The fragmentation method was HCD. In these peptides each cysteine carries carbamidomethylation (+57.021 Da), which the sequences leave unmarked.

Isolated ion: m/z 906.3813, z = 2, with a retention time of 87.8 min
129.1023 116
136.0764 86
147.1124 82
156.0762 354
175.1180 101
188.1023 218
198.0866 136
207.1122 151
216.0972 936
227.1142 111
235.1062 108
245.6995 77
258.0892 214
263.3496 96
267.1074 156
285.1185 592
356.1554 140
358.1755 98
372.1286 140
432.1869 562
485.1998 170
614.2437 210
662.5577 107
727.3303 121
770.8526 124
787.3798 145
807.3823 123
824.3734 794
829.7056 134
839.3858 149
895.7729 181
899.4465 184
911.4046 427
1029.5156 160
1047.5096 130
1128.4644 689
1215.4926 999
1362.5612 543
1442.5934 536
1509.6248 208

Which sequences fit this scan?
1. NTSFFSGCSPIEEEAH, probability 0.99

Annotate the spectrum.
y11 (1215.4926), b2 (216.0972), y7 (824.3734), y10 (1128.4644), b3-H2O (285.1185), b4-H2O (432.1869), y12 (1362.5612), y8 (911.4046), y1 (156.0762), a2 (188.1023), y5 (614.2437), y13 (1509.6248), y4 (485.1998), int(SF-CO) (207.1122), y3 (356.1554), b2-H2O (198.0866), y6 (727.3303), y2 (227.1142), int(SF) (235.1062)

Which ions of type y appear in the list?
y1, y2, y3, y4, y5, y6, y7, y8, y10, y11, y12 and y13.

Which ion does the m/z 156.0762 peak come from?
m/z 156.0762 is identified as y1, representing the last residue (H), charge 1+.